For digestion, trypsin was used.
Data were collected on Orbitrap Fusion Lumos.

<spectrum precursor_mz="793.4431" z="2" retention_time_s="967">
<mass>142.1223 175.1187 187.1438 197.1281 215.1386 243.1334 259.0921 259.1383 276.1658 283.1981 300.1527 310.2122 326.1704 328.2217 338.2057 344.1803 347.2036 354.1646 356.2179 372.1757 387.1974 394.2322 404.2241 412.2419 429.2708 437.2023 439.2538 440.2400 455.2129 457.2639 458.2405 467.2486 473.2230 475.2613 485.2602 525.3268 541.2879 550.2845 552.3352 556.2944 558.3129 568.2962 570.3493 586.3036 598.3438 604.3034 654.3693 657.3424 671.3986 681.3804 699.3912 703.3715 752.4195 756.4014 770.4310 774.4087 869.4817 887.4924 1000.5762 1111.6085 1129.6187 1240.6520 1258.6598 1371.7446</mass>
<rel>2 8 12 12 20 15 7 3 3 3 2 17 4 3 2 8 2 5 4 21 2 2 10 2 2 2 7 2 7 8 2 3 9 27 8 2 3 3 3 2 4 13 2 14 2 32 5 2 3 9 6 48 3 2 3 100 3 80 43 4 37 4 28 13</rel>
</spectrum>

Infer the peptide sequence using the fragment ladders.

In neutral form, the 2+ precursor at m/z 793.4431 has a mass of 1584.872 Da.

y ions in order from the C-terminus, measured from water plus a proton (19.018):
y1 175.1187: +156.1009 = R
y2 276.1658: +101.0471 = T
y3 347.2036: +71.0378 = A
y4 404.2241: +57.0205 = G
y5 475.2613: +71.0372 = A
y6 604.3034: +129.0421 = E
y7 703.3715: +99.0681 = V
y8 774.4087: +71.0372 = A
y9 887.4924: +113.0837 = L/I
y10 1000.5762: +113.0838 = L/I
y11 1129.6187: +129.0425 = E
y12 1258.6598: +129.0411 = E
y13 1371.7446: +113.0848 = L/I
Whole peptide (MH+) minus the last y ion: 214.13 = a gap that may be L/I + T (this step gives no order)

Take a proton (1.007) as the start and read the b series from the N-terminus:
b2 215.1386: +214.1313 = a gap that may be L/I + T (this step gives no order)
b3 328.2217: +113.0831 = L/I
b4 457.2639: +129.0422 = E
b5 586.3036: +129.0397 = E
b6 699.3912: +113.0876 = L/I

These steps get as far as [214.1313]LEELLAVEAGATR, leaving the gaps open. L is written for L/I.

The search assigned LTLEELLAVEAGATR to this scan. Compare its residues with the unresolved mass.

- LT: calculated 214.132, observed 214.1313
Total: 1584.872 Da calculated, 1584.872 Da from the precursor.

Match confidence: 99%
Labelled peaks: y1 = 175.1187; a2 = 187.1438; b2-H2O = 197.1281; b2 = 215.1386; int. LE = 243.1334; int. EE = 259.0921; y2-NH3 = 259.1383; y2 = 276.1658; int. AVE = 300.1527; b3-H2O = 310.2122; int. TLE-H2O = 326.1704; b3 = 328.2217; int. ELL-H2O = 338.2057; int. TLE = 344.1803; y3 = 347.2036; int. LEE-H2O = 354.1646; int. ELL = 356.2179; int. LEE = 372.1757; y4-NH3 = 387.1974; y4 = 404.2241; a4 = 429.2708; b4-H2O = 439.2538; b4 = 457.2639; int. TLEE = 473.2230; y5 = 475.2613; int. LEEL = 485.2602; a5 = 558.3129; b5-H2O = 568.2962; b5 = 586.3036; y6 = 604.3034; a6 = 671.3986; b6-H2O = 681.3804; b6 = 699.3912; y7 = 703.3715; y8-H2O = 756.4014; y8 = 774.4087; y9-H2O = 869.4817; y9 = 887.4924; y10 = 1000.5762; y11 = 1129.6187; y12-H2O = 1240.6520; y12 = 1258.6598; y13 = 1371.7446